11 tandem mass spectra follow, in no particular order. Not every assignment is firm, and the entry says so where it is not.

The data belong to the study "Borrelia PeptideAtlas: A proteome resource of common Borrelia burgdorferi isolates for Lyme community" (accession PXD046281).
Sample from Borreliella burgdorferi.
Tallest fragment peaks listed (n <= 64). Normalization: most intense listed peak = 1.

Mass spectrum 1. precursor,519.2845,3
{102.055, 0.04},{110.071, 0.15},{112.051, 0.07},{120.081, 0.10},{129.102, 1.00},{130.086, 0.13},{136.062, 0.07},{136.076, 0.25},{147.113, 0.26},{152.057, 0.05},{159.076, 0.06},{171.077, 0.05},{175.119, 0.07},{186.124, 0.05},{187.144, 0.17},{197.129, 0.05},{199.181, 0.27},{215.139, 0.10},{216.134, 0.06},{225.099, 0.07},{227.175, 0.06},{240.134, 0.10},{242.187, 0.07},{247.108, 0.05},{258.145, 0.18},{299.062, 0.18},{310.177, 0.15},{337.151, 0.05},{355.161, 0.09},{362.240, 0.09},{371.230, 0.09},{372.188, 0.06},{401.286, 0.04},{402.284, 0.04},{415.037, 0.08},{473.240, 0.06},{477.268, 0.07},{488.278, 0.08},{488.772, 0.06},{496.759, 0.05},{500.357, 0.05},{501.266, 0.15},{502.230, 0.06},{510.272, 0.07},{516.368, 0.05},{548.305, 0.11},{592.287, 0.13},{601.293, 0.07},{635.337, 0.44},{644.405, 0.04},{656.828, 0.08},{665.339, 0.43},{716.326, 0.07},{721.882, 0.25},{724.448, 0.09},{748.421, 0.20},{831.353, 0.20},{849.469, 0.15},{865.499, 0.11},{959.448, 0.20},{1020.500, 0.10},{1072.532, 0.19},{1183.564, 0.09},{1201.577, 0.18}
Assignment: ILKEIKDN[Deamidated]QYYK [good, 90%] or ILKEIKDNQ[Deamidated]YYK [speculative, 10%]
Same sequence; the site is what is uncertain.
Calculated monoisotopic mass: 1554.8294 Da
Error: +1.5 ppm
Cleavages seen: 11 of 11
Interpreted peaks, assuming the first: 102.055: E immonium, 129.102: y1-H2O, 130.086: y1-NH3, 136.076: Y immonium, 147.113: y1, 199.181: a2, 227.175: b2, 310.177: y2, 371.230: internal LKE, 473.240: y3, 592.287: y9-H2O²⁺, 601.293: y4, 656.828: y10-NH3²⁺, 665.339: y10²⁺, 716.326: y5, 721.882: y11²⁺, 831.353: y6, 959.448: y7, 1072.532: y8, 1183.564: y9-H2O, 1201.577: y9

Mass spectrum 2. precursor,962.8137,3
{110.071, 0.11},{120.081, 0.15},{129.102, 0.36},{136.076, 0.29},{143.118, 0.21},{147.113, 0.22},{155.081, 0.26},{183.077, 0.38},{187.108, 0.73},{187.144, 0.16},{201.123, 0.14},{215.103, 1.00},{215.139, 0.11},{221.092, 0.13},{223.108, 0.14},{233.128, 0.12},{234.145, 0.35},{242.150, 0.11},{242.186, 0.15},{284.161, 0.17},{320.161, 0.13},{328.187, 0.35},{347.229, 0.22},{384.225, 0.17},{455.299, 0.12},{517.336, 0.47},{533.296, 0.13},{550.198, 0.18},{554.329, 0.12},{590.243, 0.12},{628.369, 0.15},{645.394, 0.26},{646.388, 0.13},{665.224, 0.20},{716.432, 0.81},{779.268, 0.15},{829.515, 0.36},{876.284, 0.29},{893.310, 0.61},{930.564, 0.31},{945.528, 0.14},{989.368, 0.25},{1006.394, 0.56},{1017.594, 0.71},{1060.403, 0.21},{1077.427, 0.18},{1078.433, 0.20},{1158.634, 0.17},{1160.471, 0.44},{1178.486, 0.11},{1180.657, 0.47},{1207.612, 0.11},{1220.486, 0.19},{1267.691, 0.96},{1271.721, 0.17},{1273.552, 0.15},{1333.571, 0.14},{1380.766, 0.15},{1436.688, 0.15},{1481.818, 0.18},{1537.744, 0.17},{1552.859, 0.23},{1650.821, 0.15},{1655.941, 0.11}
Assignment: DVIPYC[Carbamidomethyl]EDNNIATISYSTIAQGLLSK at M+1 [firm, 99%]
Calculated monoisotopic mass: 2884.4164 Da
Cleavages seen: 17 of 25
Interpreted peaks: 129.102: y1-H2O, 136.076: Y immonium, 147.113: y1, 187.108: a2, 187.144: internal TI-CO, 201.123: internal IS, 215.103: b2, 215.139: internal TI, 234.145: y2, 328.187: b3, 347.229: y3, 517.336: y5, 550.198: internal PYC[Carbamidomethyl]E, 628.369: y6-NH3, 645.394: y6, 646.388: y6 M+1, 665.224: internal PYC[Carbamidomethyl]ED, 716.432: y7, 779.268: internal PYC[Carbamidomethyl]EDN, 829.515: y8, 930.564: y9, 1017.594: y10, 1180.657: y11, 1220.486: b10, 1267.691: y12, 1333.571: b11, 1380.766: y13, 1481.818: y14, 1552.859: y15

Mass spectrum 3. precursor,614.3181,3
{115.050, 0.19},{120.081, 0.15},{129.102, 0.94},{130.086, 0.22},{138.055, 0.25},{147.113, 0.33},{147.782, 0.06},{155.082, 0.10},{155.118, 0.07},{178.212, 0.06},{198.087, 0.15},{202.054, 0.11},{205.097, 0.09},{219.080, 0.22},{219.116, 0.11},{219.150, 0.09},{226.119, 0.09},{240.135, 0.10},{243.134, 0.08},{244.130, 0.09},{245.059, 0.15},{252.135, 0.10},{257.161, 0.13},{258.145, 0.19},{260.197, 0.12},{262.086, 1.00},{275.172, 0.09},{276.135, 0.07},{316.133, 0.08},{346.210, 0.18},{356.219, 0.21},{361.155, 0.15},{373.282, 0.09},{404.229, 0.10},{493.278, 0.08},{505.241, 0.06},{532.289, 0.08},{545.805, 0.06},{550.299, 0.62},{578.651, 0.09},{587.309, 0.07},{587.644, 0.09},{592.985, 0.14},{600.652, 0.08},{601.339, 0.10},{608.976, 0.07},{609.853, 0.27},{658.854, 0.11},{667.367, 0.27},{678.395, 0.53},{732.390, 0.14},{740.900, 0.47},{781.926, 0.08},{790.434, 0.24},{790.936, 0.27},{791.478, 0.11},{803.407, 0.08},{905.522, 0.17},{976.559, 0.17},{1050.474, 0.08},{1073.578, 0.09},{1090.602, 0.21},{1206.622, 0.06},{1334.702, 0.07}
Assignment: [Acetyl]-AM[Oxidation]VFDKNANIKGFAQK at M+1 [firm, 99%]
Calculated monoisotopic mass: 1838.9349 Da
Cleavages seen: 14 of 15
Interpreted peaks: 120.081: F immonium, 129.102: y1-H2O, 130.086: y1-NH3, 147.113: y1, 205.097: internal GF, 219.116: internal FA, 244.130: internal DK, 257.161: y2-H2O, 258.145: y2-NH3, 275.172: y2, 276.135: internal GFA, 346.210: y3, 404.229: internal KGFA, 493.278: y4, 505.241: internal FDKN, 545.805: y10²⁺, 550.299: y5, 601.339: y11-NH3²⁺, 609.853: y11²⁺, 658.854: y12-NH3²⁺, 667.367: y12²⁺, 678.395: y6, 732.390: y13-NH3²⁺, 740.900: y13²⁺, 781.926: y14-NH3²⁺, 790.434: y14²⁺, 790.936: y14²⁺ M+1, 791.478: y7, 905.522: y8, 976.559: y9, 1073.578: y10-NH3, 1090.602: y10

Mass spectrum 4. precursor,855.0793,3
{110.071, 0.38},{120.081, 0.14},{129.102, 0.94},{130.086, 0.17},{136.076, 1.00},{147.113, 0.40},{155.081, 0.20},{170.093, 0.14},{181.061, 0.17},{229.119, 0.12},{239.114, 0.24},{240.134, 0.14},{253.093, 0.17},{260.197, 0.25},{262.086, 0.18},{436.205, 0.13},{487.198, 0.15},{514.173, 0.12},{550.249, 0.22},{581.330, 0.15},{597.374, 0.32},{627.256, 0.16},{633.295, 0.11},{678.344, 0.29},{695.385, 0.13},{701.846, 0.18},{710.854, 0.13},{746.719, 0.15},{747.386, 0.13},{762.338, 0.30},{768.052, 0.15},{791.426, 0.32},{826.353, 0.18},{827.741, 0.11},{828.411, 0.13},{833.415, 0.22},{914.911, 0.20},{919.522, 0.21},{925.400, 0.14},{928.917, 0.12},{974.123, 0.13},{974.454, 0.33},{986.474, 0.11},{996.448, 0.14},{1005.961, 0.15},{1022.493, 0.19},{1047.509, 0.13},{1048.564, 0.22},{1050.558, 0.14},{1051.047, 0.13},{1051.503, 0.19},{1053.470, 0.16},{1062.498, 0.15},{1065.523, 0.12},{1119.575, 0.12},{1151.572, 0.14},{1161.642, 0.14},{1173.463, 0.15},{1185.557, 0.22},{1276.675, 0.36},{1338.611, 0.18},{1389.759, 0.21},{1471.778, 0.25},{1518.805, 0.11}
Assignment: NM[Oxidation]HDLAQM[Oxidation]AEIDLEKIKNSSDK at M+1 [firm, 99%]
Calculated monoisotopic mass: 2561.2102 Da
Cleavages seen: 16 of 21
Interpreted peaks: 110.071: H immonium, 129.102: y1-H2O, 130.086: y1-NH3, 147.113: y1, 262.086: b2, 436.205: y4, 487.198: b8²⁺, 514.173: b4, 550.249: y5, 581.330: y10²⁺, 627.256: b5, 678.344: y6, 695.385: y12²⁺, 791.426: y7, 826.353: b7, 833.415: precursor-CH4SO³⁺, 919.522: y8, 1048.564: y9, 1161.642: y10, 1173.463: b10, 1276.675: y11, 1389.759: y12, 1518.805: y13

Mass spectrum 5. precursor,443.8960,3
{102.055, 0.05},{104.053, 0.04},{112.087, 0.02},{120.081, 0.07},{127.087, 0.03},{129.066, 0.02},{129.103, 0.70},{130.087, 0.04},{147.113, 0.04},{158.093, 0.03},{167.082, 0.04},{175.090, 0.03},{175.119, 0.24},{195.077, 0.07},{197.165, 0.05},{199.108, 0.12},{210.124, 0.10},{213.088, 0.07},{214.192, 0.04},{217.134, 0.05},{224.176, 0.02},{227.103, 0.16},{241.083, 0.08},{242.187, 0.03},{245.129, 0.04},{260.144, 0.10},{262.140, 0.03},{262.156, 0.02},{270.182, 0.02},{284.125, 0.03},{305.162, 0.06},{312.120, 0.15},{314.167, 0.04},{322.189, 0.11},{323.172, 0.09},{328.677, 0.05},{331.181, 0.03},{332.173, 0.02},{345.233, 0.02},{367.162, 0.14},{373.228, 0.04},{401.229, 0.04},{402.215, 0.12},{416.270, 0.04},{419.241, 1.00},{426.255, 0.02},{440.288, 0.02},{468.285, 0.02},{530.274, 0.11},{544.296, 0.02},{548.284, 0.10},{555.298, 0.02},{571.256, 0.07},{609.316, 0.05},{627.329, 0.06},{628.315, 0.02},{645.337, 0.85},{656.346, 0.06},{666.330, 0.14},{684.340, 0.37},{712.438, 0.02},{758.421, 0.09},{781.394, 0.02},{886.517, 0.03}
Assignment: [Glu->pyro-Glu]-EEAMKIPEPFR at M+1 [firm, 99%]
Calculated monoisotopic mass: 1327.6595 Da
Cleavages seen: 9 of 10
Interpreted peaks: 102.055: E immonium, 104.053: M immonium, 112.087: R-NH3 immonium, 120.081: F immonium, 158.093: y1-NH3, 175.119: y1, 199.108: internal PE-CO, 210.124: y3²⁺, 213.088: a2, 214.192: internal KI-CO, 217.134: internal PF-CO, 227.103: internal PE, 241.083: b2, 242.187: internal KI, 245.129: internal PF, 260.144: internal MK, 284.125: a3, 305.162: y2-NH3, 312.120: b3, 314.167: y5-H2O²⁺, 322.189: y2, 323.172: y5²⁺, 331.181: internal AMK, 373.228: internal MKI, 401.229: y3-H2O, 402.215: y3-NH3, 419.241: y3, 468.285: internal KIPE, 530.274: y4-H2O, 548.284: y4, 571.256: b5, 627.329: y5-H2O, 628.315: y5-NH3, 645.337: y5, 656.346: a6, 666.330: b6-H2O, 684.340: b6, 758.421: y6, 781.394: b7, 886.517: y7

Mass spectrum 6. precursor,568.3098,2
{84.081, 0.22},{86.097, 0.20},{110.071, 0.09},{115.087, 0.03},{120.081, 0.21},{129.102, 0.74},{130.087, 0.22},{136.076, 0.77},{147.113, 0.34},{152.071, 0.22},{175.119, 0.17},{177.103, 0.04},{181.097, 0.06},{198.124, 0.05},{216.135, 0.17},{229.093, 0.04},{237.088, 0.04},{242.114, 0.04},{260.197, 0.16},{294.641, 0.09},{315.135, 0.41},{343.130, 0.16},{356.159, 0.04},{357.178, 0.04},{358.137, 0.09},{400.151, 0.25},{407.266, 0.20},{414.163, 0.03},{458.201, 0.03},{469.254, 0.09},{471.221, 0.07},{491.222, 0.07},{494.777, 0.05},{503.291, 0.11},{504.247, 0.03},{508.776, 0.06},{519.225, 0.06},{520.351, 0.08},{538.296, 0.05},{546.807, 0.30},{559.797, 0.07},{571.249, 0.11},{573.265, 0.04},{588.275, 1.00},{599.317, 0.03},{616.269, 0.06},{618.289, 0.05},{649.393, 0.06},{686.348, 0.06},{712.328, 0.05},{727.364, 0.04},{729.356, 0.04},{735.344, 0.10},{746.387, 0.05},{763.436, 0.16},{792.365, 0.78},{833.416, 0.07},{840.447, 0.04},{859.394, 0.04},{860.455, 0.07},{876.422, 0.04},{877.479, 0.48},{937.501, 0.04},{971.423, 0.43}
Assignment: [Acetyl]-SKNNEIFLK at M+1 [good, 90%]
Calculated monoisotopic mass: 1133.6081 Da
Cleavages seen: 8 of 8
Interpreted peaks: 84.081: K-NH3 immonium, 86.097: L/I immonium, 120.081: F immonium, 129.102: y1-H2O, 130.087: y1-NH3, 147.113: y1, 260.197: y2, 357.178: internal NEI, 358.137: internal NNE, 407.266: y3, 471.221: internal NNEI, 503.291: y8²⁺, 504.247: internal NEIF, 520.351: y4, 649.393: y5, 763.436: y6, 860.455: y7-NH3, 877.479: y7

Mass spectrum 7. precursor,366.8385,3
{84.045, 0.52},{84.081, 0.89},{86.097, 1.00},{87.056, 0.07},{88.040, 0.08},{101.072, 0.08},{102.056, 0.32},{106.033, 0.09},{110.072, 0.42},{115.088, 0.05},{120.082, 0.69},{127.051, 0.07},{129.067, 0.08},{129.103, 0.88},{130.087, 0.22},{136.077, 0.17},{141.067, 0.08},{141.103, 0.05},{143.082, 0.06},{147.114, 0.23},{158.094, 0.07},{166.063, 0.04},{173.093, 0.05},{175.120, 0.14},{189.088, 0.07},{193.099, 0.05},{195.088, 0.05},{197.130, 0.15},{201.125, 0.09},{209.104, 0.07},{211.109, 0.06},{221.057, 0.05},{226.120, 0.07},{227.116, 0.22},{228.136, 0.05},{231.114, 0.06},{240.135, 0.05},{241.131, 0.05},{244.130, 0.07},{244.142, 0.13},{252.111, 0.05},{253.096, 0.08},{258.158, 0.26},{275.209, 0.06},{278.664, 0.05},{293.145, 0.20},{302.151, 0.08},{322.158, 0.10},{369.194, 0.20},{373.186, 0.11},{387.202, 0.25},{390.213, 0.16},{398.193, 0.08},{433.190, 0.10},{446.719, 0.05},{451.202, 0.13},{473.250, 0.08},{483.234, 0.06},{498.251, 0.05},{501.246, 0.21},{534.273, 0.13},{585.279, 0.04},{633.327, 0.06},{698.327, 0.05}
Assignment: SREQFEM[Oxidation]R [firm, 99%]
Calculated monoisotopic mass: 1097.4924 Da
Error: +1.2 ppm
Cleavages seen: 6 of 7
Interpreted peaks: 84.045: E-H2O immonium, 101.072: Q immonium, 102.056: E immonium, 120.082: F immonium, 158.094: y1-NH3, 175.120: y1, 227.116: b2-NH3, 244.142: b2, 258.158: y2-CH4SO, 322.158: y2, 373.186: b3, 387.202: y3-CH4SO, 433.190: y3-H2O, 451.202: y3, 473.250: a4, 483.234: b4-H2O, 501.246: b4, 534.273: y4-CH4SO

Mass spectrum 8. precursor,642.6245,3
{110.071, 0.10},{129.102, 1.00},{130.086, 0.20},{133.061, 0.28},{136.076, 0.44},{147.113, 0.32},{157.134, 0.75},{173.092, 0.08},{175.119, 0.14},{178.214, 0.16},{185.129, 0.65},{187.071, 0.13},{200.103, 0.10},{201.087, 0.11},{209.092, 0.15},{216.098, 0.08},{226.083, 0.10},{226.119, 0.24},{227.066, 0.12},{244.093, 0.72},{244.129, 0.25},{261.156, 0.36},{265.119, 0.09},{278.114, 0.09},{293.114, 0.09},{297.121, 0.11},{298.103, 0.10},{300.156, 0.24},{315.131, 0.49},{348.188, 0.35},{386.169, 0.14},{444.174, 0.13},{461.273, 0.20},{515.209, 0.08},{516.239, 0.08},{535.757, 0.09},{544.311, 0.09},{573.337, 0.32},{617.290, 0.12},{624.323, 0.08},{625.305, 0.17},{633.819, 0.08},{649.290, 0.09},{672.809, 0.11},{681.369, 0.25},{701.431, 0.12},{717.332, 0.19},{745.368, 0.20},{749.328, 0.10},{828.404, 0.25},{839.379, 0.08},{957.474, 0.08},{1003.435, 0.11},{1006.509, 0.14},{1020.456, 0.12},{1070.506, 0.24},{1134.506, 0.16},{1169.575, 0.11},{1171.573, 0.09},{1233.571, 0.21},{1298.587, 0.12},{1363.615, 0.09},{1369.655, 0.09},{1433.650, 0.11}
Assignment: unknown

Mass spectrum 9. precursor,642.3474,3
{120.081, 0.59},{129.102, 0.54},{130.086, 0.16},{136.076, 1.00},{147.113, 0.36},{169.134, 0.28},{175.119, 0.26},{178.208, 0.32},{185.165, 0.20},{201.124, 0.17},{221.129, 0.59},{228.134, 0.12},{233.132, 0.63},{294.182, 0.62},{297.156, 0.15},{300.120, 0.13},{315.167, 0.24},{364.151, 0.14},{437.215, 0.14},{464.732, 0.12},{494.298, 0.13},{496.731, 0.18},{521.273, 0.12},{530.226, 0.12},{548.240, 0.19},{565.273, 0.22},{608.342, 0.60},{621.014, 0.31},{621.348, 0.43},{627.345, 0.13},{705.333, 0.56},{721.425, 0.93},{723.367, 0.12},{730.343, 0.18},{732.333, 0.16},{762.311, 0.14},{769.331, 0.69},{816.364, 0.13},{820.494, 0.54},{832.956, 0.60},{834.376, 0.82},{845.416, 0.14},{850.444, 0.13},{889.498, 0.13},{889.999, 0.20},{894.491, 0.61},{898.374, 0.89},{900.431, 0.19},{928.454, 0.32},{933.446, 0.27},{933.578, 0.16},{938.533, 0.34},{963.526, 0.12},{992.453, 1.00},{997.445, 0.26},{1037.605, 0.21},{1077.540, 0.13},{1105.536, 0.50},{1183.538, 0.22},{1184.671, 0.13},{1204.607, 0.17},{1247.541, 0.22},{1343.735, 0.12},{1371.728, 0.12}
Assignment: M[Oxidation]IYRPEGELVINSIFK [firm, 99%]
Calculated monoisotopic mass: 1924.0128 Da
Error: +3.9 ppm
Cleavages seen: 9 of 15
Interpreted peaks: 120.081: F immonium, 129.102: y1-H2O, 130.086: y1-NH3, 136.076: Y immonium, 147.113: y1, 201.124: internal SI, 228.134: internal IN, 233.132: a2, 294.182: y2, 297.156: internal INS-H2O, 315.167: internal INS, 494.298: y4, 496.731: b8²⁺, 608.342: y5, 621.014: precursor-CH4SO³⁺, 621.348: precursor-CH4SO³⁺ M+1, 721.425: y6, 820.494: y7, 832.956: y14²⁺, 889.498: y15²⁺, 889.999: y15²⁺ M+1, 928.454: b8-CH4SO, 933.578: y8, 992.453: b8, 1077.540: a9, 1105.536: b9, 1204.607: b10

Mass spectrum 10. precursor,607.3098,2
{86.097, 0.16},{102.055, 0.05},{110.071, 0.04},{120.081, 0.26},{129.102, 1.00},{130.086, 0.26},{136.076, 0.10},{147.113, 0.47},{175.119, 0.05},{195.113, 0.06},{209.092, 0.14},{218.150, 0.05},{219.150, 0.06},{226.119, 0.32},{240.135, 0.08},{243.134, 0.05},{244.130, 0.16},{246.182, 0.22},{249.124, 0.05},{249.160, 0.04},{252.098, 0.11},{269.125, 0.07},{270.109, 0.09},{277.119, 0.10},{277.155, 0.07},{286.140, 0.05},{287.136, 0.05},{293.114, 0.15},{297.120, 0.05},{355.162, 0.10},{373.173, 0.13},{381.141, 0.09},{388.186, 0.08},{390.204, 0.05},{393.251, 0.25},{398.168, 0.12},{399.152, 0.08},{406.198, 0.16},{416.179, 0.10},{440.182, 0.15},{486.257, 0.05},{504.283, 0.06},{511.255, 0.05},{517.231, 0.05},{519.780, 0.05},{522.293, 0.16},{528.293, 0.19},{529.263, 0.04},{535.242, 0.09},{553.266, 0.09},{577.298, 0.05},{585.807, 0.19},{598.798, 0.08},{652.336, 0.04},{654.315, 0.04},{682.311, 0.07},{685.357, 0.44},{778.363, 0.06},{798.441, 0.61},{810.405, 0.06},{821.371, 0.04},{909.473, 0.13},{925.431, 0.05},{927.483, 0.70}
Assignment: [Acetyl]-DKELYEFVK at M+1 [good, 90%]
Calculated monoisotopic mass: 1211.6074 Da
Cleavages seen: 8 of 8
Interpreted peaks: 86.097: L/I immonium, 102.055: E immonium, 120.081: F immonium, 129.102: y1-H2O, 130.086: y1-NH3, 136.076: Y immonium, 147.113: y1, 243.134: internal EL, 246.182: y2, 249.124: internal EF-CO, 249.160: internal LY-CO, 277.119: internal EF, 277.155: internal LY, 286.140: b2, 293.114: internal YE, 388.186: internal ELY-H2O, 393.251: y3, 406.198: internal ELY, 440.182: internal YEF, 504.283: y4-H2O, 519.780: y8-NH3²⁺, 522.293: y4, 528.293: y8²⁺, 535.242: internal ELYE, 553.266: internal LYEF, 685.357: y5, 798.441: y6, 909.473: y7-H2O, 927.483: y7

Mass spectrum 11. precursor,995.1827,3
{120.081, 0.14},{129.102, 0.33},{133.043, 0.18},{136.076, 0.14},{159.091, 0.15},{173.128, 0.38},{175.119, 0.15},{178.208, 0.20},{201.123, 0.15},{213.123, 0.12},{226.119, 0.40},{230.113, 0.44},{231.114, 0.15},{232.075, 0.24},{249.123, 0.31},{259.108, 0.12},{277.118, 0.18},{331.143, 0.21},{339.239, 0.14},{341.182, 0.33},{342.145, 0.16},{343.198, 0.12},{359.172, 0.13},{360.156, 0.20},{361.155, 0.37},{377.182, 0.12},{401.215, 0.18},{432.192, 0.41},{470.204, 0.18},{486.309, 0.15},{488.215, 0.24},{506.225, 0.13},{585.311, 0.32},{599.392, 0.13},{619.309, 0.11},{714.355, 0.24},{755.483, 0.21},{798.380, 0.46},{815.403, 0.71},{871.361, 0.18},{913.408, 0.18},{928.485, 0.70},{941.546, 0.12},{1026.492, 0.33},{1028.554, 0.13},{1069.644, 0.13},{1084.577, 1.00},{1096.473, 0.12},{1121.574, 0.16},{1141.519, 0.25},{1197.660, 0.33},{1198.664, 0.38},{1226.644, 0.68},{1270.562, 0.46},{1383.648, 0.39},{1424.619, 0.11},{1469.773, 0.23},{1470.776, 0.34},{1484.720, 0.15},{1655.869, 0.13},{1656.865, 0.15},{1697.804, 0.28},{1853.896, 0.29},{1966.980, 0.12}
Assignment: SIC[Carbamidomethyl]AVPIKFIGVGEKIEDLDSFYPER at M+1 [firm, 99%]
Calculated monoisotopic mass: 2981.5208 Da
Cleavages seen: 16 of 25
Interpreted peaks: 120.081: F immonium, 133.043: C(cam) immonium, 136.076: Y immonium, 173.128: a2, 175.119: y1, 201.123: b2, 232.075: internal C[Carbamidomethyl]A, 331.143: internal C[Carbamidomethyl]AV, 339.239: internal PIK, 361.155: b3, 401.215: y3, 432.192: b4, 486.309: internal PIKF, 599.392: internal PIKFI, 798.380: y6, 913.408: y7, 1026.492: y8, 1084.577: b20-NH3²⁺, 1121.574: y19²⁺, 1141.519: y9, 1226.644: y21²⁺, 1270.562: y10, 1383.648: y11, 1697.804: y14, 1853.896: y16, 1966.980: y17